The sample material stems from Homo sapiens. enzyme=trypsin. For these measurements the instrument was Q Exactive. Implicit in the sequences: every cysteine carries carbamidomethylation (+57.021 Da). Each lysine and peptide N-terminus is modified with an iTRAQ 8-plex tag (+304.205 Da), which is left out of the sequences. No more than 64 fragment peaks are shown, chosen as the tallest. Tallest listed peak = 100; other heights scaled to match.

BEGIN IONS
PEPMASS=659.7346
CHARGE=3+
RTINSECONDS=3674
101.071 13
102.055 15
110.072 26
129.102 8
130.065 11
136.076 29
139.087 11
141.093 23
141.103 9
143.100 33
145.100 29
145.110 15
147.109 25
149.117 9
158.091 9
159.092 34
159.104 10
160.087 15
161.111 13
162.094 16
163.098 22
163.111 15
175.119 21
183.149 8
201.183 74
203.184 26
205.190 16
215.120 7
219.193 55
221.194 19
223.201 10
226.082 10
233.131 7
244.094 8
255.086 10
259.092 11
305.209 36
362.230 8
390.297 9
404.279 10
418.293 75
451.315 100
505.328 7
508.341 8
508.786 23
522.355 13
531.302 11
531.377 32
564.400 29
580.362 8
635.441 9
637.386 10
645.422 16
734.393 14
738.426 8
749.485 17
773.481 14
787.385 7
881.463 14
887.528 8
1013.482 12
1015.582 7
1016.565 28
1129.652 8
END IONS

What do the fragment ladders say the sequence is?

Neutral mass 1976.182 Da (precursor m/z 659.7346, 3+).

y ladder from the C-terminus, baseline water + proton = 19.018:
y1 451.315: +432.297 = K(+304.21)
y2 564.400: +113.085 = L/I
y3 635.441: +71.041 = A
y4 749.485: +114.044 = N
Difference between MH+ and the last y ion: 1227.70 = a stretch of undetermined residues

b series, N-terminal end first, starting from the mass of a proton (1.007):
b1 418.293: +417.286 = L/I with the terminal +304.21
b2 531.377: +113.084 = L/I
b3 645.422: +114.045 = N
b4 773.481: +128.059 = Q
b5 887.528: +114.047 = N
b6 1016.565: +129.037 = E
b7 1129.652: +113.087 = L/I

Joining the ladders at b 1129.652 and y 749.485: 99.06 = V

The matched sequence, ILNQNELVNALK, has a theoretical mass of 1976.188 Da. Telling L from I takes more than these masses.

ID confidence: high, 99%
Assignments:
451.315: y1
418.293: b1
531.377: b2
564.400: y2
1016.565: b6
749.485: y4
645.422: b3
102.055: imm E
773.481: b4
101.071: imm Q
390.297: a1
635.441: y3
887.528: b5
1129.652: b7